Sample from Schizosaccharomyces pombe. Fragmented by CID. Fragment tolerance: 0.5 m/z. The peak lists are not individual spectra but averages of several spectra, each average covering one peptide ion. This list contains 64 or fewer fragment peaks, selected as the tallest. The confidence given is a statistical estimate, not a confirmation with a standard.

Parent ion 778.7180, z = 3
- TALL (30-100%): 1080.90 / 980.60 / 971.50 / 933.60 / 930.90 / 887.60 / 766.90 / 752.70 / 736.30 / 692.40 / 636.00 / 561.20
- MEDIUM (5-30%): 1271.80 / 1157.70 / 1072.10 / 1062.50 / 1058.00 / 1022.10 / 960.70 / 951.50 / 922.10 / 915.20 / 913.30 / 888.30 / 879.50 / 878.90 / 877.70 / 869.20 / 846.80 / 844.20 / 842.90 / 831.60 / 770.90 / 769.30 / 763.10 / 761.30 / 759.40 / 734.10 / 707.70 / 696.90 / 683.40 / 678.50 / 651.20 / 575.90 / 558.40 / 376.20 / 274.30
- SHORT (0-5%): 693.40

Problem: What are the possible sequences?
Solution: {"DC[+57.0215]IDHIFQQLISDTSSVTVR": 0.99}

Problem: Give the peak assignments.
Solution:
692.40,b11++
887.60,b15++
636.00,b10++
980.60,b17++
930.90,b16++
1080.90,b19++
971.50,b17-H2O++
736.30,b12++ or b6-H2O
561.20,y5
951.50,y9
844.20,b14++
878.90,b15-NH3++ or b15-H2O++
922.10,b16-H2O++
1022.10,b18-H2O++
683.40,b11-H2O++
1157.70,b9
274.30,y2

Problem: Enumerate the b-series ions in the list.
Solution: b9, b10, b11, b14, b15, b16, b17 and b19.